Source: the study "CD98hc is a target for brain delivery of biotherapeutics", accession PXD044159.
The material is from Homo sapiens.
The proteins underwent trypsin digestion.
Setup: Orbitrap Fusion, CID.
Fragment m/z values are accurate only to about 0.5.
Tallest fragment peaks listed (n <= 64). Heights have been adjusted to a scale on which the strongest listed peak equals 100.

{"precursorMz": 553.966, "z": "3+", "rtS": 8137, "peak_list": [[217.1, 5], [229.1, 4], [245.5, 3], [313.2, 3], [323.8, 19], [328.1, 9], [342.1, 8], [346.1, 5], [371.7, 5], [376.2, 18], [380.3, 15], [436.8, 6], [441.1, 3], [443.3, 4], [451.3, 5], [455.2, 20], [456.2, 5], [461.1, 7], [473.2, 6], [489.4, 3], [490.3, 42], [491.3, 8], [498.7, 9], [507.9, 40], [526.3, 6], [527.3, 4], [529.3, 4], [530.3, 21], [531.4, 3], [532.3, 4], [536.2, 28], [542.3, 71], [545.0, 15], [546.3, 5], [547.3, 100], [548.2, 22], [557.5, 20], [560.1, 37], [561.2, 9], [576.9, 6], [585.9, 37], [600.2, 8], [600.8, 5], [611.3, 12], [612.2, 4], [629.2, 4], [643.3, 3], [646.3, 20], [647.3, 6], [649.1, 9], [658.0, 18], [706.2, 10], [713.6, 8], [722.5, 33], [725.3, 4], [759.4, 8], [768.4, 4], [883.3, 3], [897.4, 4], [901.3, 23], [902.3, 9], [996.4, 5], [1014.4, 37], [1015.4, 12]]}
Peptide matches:
  DTEDVPMILVGNK[+229.1629] (confidence 99%)
Elemental formula: C69[13C]4H123N16[15N]O24S | Calculated mass: 1658.8752 Da | Matched intensity: 70% | Cleavages seen: 10 of 12 | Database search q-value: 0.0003 | Protein match: Ras-related protein Rap-1A (RAP1A, P62834)
Assigned peaks:
376.2	y1
490.3	y2
547.3	y3
646.3	y4
323.8	y4^2+
759.4	y5
380.3	y5^2+
436.8	y6^2+
658.0	y10^2+
722.5	y11^2+
217.1	b2
346.1	b3
461.1	b4
560.1	b5
901.3	b8
451.3	b8^2+
1014.4	b9
507.9	b9^2+
557.5	b10^2+
585.9	b11^2+
473.2	y2-NH3
529.3	y3-H2O
530.3	y3-NH3
328.1	b3-H2O
883.3	b8-H2O
996.4	b9-H2O
498.7	b9-H2O^2+
491.3	y2 iso1
531.4	y3-NH3 iso1
548.2	y3 iso1
561.2	b5 iso1
647.3	y4 iso1
902.3	b8 iso1
1015.4	b9 iso1